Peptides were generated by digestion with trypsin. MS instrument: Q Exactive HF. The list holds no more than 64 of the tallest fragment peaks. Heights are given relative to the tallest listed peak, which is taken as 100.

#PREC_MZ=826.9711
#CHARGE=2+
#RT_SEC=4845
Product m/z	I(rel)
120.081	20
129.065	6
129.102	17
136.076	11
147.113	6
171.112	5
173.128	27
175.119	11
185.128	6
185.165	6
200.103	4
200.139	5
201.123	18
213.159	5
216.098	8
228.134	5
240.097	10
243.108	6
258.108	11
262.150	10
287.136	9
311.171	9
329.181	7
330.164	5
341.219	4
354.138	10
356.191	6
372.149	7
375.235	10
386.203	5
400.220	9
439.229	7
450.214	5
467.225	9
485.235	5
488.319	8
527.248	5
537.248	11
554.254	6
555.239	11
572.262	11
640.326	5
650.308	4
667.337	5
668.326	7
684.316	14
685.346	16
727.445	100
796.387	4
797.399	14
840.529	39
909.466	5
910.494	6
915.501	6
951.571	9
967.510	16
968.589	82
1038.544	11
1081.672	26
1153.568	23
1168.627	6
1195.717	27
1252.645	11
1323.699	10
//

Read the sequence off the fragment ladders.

The precursor at m/z 826.9711 with charge 2+ has a neutral mass of 1651.928 Da.

We read the y series from the C-terminus, starting from water plus a proton (19.018):
y1 175.119: +156.101 = R
y2 262.150: +87.031 = S
y3 375.235: +113.085 = L/I
y4 488.319: +113.084 = L/I
y ion 727.445: +239.126 = residues not identified by this step
y ion 840.529: +113.084 = L/I
y ion 968.589: +128.060 = Q
y ion 1081.672: +113.083 = L/I
y ion 1195.717: +114.045 = N
Spacing between the final y ion and MH+: 457.22 = residues not identified by this step

With a proton (1.007) as the starting point, the b ladder from the N-terminus reads:
b2 201.123: +200.116 = possibly L/I + S, or T + V (order not shown)
b3 330.164: +129.041 = E
b5 572.262: +242.098 = possibly N + Q (order not shown)
b6 685.346: +113.084 = L/I

The complement of y 1195.717 lies 128.06 from b 330.164: Q

Together the steps give [200.116 Da]EQNLQL[239.126 Da]LLSR, with each open stretch written as its mass. L stands for leucine or isoleucine, which have the same mass.

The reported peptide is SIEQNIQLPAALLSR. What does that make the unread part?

Gap 200.116 -> SI (200.116)
Gap 239.126 -> PAA (239.127)
Total: 1651.926 Da calculated, 1651.928 Da from the precursor.

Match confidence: 0.99
Ions assigned:
175.119: y1
262.150: y2
375.235: y3
488.319: y4
727.445: y7
840.529: y8
968.589: y9
1081.672: y10
1195.717: y11
201.123: b2
330.164: b3
572.262: b5
685.346: b6
554.254: b5-H2O
555.239: b5-NH3
667.337: b6-H2O
668.326: b6-NH3
796.387: b7-NH3
909.466: b8-NH3
173.128: a2
185.128: internal AL
200.139: internal NI-CO
228.134: internal NI
240.097: internal EQ-H2O
243.108: internal QN
258.108: internal EQ
354.138: internal EQN-H2O
356.191: internal QNI
372.149: internal EQN
485.235: internal IEQN
Another precursor seems to contribute: ISQAVDAGIIFSTDSK, 2+, precursor 826.43. Ions: y1 147.113, b3 329.181, b4 400.220, y5 537.248, y6 684.316, y7 797.399, y9 967.510, y10 1038.544, y11 1153.568, y12 1252.645